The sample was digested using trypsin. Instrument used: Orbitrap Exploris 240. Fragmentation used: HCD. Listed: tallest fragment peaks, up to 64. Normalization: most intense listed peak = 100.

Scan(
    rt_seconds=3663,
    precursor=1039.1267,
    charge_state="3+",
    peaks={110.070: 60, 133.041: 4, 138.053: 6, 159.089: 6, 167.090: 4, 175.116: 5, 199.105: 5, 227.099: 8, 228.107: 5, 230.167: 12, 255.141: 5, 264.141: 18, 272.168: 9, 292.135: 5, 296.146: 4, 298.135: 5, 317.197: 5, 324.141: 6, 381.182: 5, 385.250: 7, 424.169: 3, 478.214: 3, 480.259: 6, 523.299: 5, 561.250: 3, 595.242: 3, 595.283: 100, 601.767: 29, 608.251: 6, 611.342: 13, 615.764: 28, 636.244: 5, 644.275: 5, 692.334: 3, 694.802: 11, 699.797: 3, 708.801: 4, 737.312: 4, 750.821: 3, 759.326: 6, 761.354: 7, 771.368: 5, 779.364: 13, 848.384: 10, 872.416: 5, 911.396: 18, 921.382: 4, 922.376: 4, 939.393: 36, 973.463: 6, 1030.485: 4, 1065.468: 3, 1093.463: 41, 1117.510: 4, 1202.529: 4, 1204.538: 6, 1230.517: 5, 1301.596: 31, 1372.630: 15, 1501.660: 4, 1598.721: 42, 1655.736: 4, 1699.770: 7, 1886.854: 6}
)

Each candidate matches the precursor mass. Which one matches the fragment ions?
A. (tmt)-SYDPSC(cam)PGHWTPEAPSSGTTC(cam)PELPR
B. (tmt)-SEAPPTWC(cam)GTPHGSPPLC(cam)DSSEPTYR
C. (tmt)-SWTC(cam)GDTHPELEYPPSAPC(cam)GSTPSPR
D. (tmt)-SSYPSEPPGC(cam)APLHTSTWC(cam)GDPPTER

Chosen: A ((tmt)-SYDPSC(cam)PGHWTPEAPSSGTTC(cam)PELPR). Matched b and y ions: 24 for A, 2 for B, 3 for C and 3 for D.

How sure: 0.99
Peak labels:
- b3, 595.283
- immonium H, 110.070
- y15, 1598.721
- b8, 1093.463
- b6, 939.393
- y12, 1301.596
- b9++, 615.764
- a6, 911.396
- y13, 1372.630
- b5, 779.364
- y5, 611.342
- tag ion, 230.167
- y2, 272.168
- int(PE), 227.099
- y16, 1699.770
- y3, 385.250
- b5-H2O, 761.354
- b11++, 759.326
- y11, 1204.538
- int(HW), 324.141
- b2, 480.259
- immonium W, 159.089
- y8, 973.463
- y1, 175.116
- int(PSC(cam)PGH), 636.244
- b9, 1230.517
- int(TP), 199.105
- b1, 317.197
- int(PGH), 292.135
- int(PEA), 298.135
- y6, 771.368
- y7, 872.416
- y2-NH3, 255.141
- y10, 1117.510
- b6-H2O, 921.382
- immonium C(cam), 133.041
- b10++, 708.801
- a9, 1202.529
- y9, 1030.485
- y14, 1501.660
- int(HW-CO), 296.146
- a8, 1065.468
- int(PGHW), 478.214
- b4, 692.334
- b10-H2O++, 699.797